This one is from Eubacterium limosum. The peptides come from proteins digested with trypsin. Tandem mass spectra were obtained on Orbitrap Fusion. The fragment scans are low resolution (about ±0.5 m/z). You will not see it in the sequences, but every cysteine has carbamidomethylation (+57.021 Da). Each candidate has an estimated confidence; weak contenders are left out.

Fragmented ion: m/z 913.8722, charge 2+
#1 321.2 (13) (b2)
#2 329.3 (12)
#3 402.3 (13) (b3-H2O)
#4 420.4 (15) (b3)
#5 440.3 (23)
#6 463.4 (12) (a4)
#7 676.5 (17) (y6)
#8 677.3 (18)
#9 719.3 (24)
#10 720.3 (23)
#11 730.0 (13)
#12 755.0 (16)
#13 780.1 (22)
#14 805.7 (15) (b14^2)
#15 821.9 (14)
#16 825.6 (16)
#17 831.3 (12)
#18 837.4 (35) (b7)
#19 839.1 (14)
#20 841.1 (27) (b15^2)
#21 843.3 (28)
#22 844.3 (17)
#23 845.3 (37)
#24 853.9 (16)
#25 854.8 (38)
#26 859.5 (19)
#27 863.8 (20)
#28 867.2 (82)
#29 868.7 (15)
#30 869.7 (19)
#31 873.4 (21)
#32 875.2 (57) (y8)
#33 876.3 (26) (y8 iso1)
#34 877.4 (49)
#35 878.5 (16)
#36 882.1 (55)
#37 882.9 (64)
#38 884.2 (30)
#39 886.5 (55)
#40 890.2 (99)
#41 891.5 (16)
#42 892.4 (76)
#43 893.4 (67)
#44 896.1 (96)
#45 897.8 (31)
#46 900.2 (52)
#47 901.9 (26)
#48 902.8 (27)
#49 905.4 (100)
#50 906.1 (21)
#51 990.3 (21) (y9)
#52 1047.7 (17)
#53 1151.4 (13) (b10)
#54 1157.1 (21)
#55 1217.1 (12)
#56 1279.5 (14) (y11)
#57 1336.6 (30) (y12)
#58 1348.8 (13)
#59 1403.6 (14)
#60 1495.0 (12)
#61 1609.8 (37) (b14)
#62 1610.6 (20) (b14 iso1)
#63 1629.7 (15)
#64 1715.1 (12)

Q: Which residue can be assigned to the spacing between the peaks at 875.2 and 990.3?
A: The residue mass of aspartate (D) is 115.0, which matches the gap of 115.1.

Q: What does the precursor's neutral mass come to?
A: The calculation (m/z − 1.00728) × 2 returns 1825.730 Da.

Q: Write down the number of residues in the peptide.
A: It contains 16 residues.

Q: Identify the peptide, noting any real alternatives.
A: CCVAGCEDAKVDEDAK
Estimated confidence: 0.99

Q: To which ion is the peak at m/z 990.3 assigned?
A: You are looking at y9 at m/z 990.3, which corresponds to the last 9 residues (DAKVDEDAK), charge 1+.

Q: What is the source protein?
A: Pyruvate, phosphate dikinase (ppdK, A0ABT5UJH0), residues 465 to 480; number of other genes with the same peptide: 1.

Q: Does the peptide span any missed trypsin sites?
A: 1, located after K10.

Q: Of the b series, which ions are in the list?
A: b2, b3, b7, b10, b14 and b15.